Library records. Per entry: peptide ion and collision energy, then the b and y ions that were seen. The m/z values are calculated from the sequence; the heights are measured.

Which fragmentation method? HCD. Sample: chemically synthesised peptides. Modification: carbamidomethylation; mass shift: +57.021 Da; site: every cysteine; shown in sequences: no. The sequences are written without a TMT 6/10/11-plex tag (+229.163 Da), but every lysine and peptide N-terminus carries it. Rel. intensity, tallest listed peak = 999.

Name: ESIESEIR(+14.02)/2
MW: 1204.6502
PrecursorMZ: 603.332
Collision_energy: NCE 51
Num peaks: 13
189.135 999 y1
302.219 490 y2
359.213 420 b1
431.261 10 y3
446.245 569 b2
518.293 60 y4
559.329 220 b3
647.336 10 y5
688.371 280 b4
760.420 10 y6
775.404 80 b5
847.452 20 y7
904.446 10 b6

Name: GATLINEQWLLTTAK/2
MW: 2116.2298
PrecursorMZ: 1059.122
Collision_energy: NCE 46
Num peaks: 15
287.192 280 b1
358.229 500 b2
376.276 280 y1
447.313 170 y2
459.276 999 b3
548.361 120 y3
572.361 709 b4
649.408 100 y4
685.445 250 b5
762.492 50 y5
799.488 160 b6
875.576 20 y6
928.530 130 b7
1056.589 90 b8
1242.668 10 b9

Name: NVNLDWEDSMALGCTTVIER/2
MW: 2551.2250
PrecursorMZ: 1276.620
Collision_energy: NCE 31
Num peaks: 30
175.119 150 y1
304.162 60 y2
344.213 230 b1
417.246 50 y3
443.282 240 b2
516.314 30 y4
557.324 260 b3
617.362 30 y5
670.409 210 b4
718.409 40 y6
785.435 999 b5
878.440 40 y7
935.461 270 y8
971.515 150 b6
1048.546 130 y9
1100.557 170 b7
1119.583 150 y10
1215.584 569 b8
1250.623 100 y11
1302.616 110 b9
1337.655 779 y12
1433.657 130 b10
1452.682 230 y13
1504.694 180 b11
1581.725 180 y14
1617.778 120 b12
1674.799 30 b13
1767.804 470 y15
1882.831 120 y16
1995.915 40 y17

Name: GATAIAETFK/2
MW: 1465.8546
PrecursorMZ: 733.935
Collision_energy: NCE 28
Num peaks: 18
287.192 220 b1
358.229 559 b2
376.276 729 y1
459.276 480 b3
523.344 390 y2
530.314 659 b4
624.392 789 y3
643.398 999 b5
714.435 529 b6
753.434 450 y4
824.472 909 y5
843.477 529 b7
937.556 290 y6
944.525 200 b8
1008.593 240 y7
1091.593 170 b9
1109.640 290 y8
1180.677 70 y9

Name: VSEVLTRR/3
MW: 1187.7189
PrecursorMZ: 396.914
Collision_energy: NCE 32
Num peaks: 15
175.119 579 y1
216.638 40 y3^2
273.180 40 y4^2
322.714 400 y5^2
329.239 130 b1
331.220 30 y2
387.235 30 y6^2
416.271 240 b2
430.751 110 y7^2
432.268 140 y3
507.811 110 b7^2
545.313 999 b3
644.382 400 b4
757.466 60 b5
860.495 50 y7

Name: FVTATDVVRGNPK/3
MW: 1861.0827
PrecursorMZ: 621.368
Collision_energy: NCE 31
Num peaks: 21
237.168 40 y2^2
376.276 80 y1
377.239 160 b1
473.328 230 y2
476.307 110 b2
499.819 999 y7^2
557.333 30 y8^2
577.355 70 b3
587.371 40 y3
609.856 120 b9^2
638.367 20 b10^2
643.375 90 y10^2
644.393 200 y4
648.392 60 b4
693.899 170 y11^2
695.388 60 b11^2
743.433 220 y12^2
749.440 30 b5
864.466 340 b6
963.535 50 b7
1062.603 20 b8

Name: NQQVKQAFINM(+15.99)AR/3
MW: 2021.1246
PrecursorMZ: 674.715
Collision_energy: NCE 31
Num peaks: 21
175.119 714 y1
246.156 143 y2
344.213 285 b1
472.272 143 b2
528.832 714 b5^2
592.861 714 b6^2
600.330 285 b3
628.380 999 b7^2
662.374 285 y9^2
699.399 285 b4
701.914 999 b8^2
711.908 143 y10^2
758.456 856 b9^2
767.387 143 y6
775.937 143 y11^2
815.477 714 b10^2
838.424 143 y7
839.967 285 y12^2
888.995 285 b11^2
924.514 428 b12^2
966.483 285 y8

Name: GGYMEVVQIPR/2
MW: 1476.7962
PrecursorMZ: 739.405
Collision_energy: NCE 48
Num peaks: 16
175.119 340 y1
272.172 460 y2
287.192 130 b1
344.213 190 b2
385.256 70 y3
507.276 440 b3
513.314 40 y4
612.383 40 y5
638.317 370 b4
711.451 60 y6
767.360 999 b5
840.494 20 y7
866.428 340 b6
965.496 80 b7
971.534 10 y8
1093.555 20 b8

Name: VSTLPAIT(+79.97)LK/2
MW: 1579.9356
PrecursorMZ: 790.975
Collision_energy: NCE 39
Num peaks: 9
329.239 539 b1
376.276 979 y1
416.271 380 b2
489.360 370 y2
517.318 999 b3
630.402 899 b4
727.455 80 b5
798.492 250 b6
911.576 110 b7

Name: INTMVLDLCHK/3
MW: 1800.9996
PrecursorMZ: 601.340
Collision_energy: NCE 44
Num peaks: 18
257.171 440 y2^2
337.186 170 y3^2
343.254 220 b1
376.276 999 y1
393.728 30 y4^2
451.242 30 y5^2
457.297 290 b2
513.335 639 y2
558.345 909 b3
673.365 290 y3
689.385 839 b4
786.449 90 y4
788.454 400 b5
901.476 100 y5
1014.560 50 y6
1016.565 290 b7
1113.629 10 y7
1129.649 20 b8

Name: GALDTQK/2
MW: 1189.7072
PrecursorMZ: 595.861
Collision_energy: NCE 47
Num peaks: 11
287.192 410 b1
358.229 759 b2
376.276 619 y1
471.313 280 b3
504.334 200 y2
586.340 999 b4
605.382 450 y3
687.387 150 b5
720.409 140 y4
815.446 140 b6
833.493 140 y5

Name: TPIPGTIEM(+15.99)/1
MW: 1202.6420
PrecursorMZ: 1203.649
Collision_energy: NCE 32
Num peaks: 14
166.053 10 y1
295.096 20 y2
331.218 380 b1
408.180 20 y3
428.271 30 b2
541.355 999 b3
638.407 20 b4
663.302 509 y6
695.429 80 b5
776.386 10 y7
796.477 200 b6
873.439 80 y8
909.561 140 b7
1038.603 160 b8

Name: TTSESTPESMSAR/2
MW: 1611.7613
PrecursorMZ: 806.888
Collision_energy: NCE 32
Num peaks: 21
175.119 579 y1
246.156 80 y2
331.218 649 b1
333.188 50 y3
432.266 250 b2
519.298 170 b3
551.261 689 y5
648.340 519 b4
735.372 300 b5
777.356 470 y7
836.420 999 b6
878.404 220 y8
965.436 480 y9
1062.515 559 b8
1094.478 170 y10
1149.547 210 b9
1181.510 450 y11
1280.588 140 b10
1282.558 669 y12
1367.620 120 b11
1438.657 300 b12

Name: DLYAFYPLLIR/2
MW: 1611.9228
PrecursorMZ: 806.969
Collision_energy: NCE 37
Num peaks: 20
175.119 709 y1
288.203 90 y2
345.197 999 b1
401.287 70 y3
458.281 470 b2
514.371 20 y4
611.424 270 y5
621.345 470 b3
692.382 649 b4
774.487 180 y6
839.450 859 b5
921.556 210 y7
992.593 330 y8
1002.513 649 b6
1099.566 30 b7
1155.656 300 y9
1212.650 130 b8
1268.740 380 y10
1325.734 40 b9
1438.818 40 b10